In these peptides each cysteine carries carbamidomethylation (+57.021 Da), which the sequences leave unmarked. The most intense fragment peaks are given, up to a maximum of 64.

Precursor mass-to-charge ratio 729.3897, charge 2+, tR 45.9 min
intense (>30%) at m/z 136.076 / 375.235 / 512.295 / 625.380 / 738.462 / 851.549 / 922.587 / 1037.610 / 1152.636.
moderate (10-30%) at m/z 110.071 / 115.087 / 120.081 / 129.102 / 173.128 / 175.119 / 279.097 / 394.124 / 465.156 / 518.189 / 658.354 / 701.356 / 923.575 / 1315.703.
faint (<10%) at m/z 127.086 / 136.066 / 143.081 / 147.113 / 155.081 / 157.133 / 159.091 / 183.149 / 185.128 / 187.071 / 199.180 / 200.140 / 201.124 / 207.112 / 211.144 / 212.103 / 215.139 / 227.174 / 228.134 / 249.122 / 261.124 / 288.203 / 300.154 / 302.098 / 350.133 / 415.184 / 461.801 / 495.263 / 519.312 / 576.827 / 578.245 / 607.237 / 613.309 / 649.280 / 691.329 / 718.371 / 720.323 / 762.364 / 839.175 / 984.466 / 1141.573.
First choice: AAYDDALLIHSLR (99%)
Modifications: none
Molecular formula: C65H104N18O20
Precursor error: -1.8 ppm
Share of listed intensity explained: 81%
Backbone bonds with an ion: 11 of 12
Organism: Homo sapiens
Explained peaks:
110.07 imm. H
115.09 a2
136.08 imm. Y
143.08 b2
157.13 int(AL-CO)
173.13 int(SL-CO)
175.12 y1
185.13 int(AL)
187.07 int(DA)
199.18 int(LL-CO)
201.12 int(SL)
227.17 int(LL)
279.10 int(YD)
288.20 y2
300.15 int(DAL)
302.10 int(DDA)
350.13 int(AYD)
375.24 y3
394.12 int(YDD)
415.18 int(DDAL)
461.80 y8++
495.26 y4-NH3
512.30 y4
518.19 b5-H2O
519.31 y9++
576.83 y10++
607.24 b6
625.38 y5
658.35 y11++
720.32 b7
738.46 y6
851.55 y7
922.59 y8
1037.61 y9
1152.64 y10
1315.70 y11

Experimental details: Organism of origin: Homo sapiens. The data were collected using HCD fragmentation.